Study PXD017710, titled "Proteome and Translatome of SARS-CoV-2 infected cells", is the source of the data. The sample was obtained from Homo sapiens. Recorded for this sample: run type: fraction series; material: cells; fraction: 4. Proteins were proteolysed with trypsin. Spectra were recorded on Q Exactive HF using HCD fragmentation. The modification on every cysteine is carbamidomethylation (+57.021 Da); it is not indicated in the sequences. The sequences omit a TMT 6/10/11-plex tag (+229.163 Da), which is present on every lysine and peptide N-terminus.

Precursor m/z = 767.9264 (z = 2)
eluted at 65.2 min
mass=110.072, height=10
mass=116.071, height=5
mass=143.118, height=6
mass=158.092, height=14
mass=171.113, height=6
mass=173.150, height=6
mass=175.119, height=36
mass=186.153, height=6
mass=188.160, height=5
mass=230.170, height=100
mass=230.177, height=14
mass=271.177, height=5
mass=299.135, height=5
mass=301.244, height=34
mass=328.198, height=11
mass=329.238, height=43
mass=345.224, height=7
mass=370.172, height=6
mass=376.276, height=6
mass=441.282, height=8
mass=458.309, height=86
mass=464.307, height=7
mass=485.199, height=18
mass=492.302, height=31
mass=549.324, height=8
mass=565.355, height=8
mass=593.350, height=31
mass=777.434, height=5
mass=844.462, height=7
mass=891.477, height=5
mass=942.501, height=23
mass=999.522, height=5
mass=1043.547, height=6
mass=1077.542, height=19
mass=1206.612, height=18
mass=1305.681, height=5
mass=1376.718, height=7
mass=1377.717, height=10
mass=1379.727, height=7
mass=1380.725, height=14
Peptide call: VYTPSNADIGLR [99%]
Modifications: only the fixed ones | Calculated mass: 1533.8354 Da | Bond coverage: 8 of 11 | From protein: 2',5'-phosphodiesterase 12 (PDE12, Q6L8Q7) | Position in protein: 234-245 | Protein's organism: Homo sapiens
Identified fragments: int IG-28 = 143.118; y1-17 = 158.092; int IG = 171.113; y1 = 175.119; whole tag = 230.170; y2-17 = 271.177; int PSN = 299.135; a1 = 301.244; y3-17 = 328.198; b1 = 329.238; y3 = 345.224; int PSNA = 370.172; y4-17 = 441.282; y4 = 458.309; a2 = 464.307; int PSNAD = 485.199; b2 = 492.302; a3 = 565.355; b3 = 593.350; b5 = 777.434; b6 = 891.477; y9 = 942.501; y10 = 1043.547; b8 = 1077.542; y11 = 1206.612